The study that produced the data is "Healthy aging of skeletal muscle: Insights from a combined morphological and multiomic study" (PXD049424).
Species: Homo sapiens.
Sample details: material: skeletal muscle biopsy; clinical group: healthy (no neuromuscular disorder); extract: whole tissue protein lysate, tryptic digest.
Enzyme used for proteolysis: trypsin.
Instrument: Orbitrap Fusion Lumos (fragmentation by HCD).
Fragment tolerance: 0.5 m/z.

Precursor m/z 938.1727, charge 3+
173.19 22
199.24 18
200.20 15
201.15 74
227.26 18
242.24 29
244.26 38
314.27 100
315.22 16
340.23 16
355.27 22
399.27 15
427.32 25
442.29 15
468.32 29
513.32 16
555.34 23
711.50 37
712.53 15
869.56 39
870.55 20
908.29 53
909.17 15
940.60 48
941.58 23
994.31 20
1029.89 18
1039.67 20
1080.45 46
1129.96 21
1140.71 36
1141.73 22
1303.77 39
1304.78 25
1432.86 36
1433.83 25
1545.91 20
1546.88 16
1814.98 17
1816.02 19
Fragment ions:
ion	m/z
b3	314.27
b2	201.15
y17++	908.29
y9	940.60
y21++	1080.45
y8	869.56
y12	1303.77
y2	244.26
y6	711.50
y13	1432.86
y11	1140.71
y4-NH3	468.32
y13 isotope	1433.83
b4	427.32
y12 isotope	1304.78
y9 isotope	941.58
b5	555.34
y11 isotope	1141.73
y3-NH3	355.27
a2	173.19
y22++	1129.96
y10	1039.67
y8 isotope	870.55
y19++	994.31
y14	1545.91
y17 isotope	1816.02
y20++	1029.89
y2-NH3	227.26
y17	1814.98
y14 isotope	1546.88
b9++	442.29
a4	399.27
y6 isotope	712.53
Peptide: AELIQVTAGDPATLEYTVAGTPELKPK (confident)
Formula: C126H206N30O42
Theoretical neutral mass: 2811.4906 Da
Error: +2.0 ppm
Bond coverage: 18 of 26
Protein: Titin (TTN, Q8WZ42)
Position in protein: 4950-4976
Observed mass: 2811.496 Da
Residues the ladder does not order: A1-E2, P11-T13, G20-T21, P22-K25, P26-K27